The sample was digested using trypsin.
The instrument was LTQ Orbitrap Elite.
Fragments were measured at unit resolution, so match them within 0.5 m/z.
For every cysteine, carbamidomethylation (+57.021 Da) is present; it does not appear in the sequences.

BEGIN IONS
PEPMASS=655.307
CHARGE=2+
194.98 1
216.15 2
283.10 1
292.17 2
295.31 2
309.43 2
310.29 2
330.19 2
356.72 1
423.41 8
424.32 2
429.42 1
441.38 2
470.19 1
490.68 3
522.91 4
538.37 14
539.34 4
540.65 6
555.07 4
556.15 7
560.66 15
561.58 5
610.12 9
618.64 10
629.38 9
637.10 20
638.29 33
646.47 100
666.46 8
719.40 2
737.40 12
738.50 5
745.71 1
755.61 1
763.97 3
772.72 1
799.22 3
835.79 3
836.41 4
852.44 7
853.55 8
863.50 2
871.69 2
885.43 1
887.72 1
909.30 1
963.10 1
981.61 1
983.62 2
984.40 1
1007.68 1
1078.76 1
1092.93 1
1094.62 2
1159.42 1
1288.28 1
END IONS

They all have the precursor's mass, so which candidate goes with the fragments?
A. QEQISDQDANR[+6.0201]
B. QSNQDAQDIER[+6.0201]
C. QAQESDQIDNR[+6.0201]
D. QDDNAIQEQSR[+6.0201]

The answer is B, QSNQDAQDIER[+6.0201].

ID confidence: 99%
Peak annotations:
292.17: y2-H2O
330.19: b3
423.41: y3
424.32: y3 isotope
441.38: b4-NH3
538.37: y4
539.34: y4 isotope
556.15: b5-NH3
646.47: precursor-H2O^2
666.46: y5
737.40: y6
738.50: y6 isotope
852.44: y7
1094.62: y9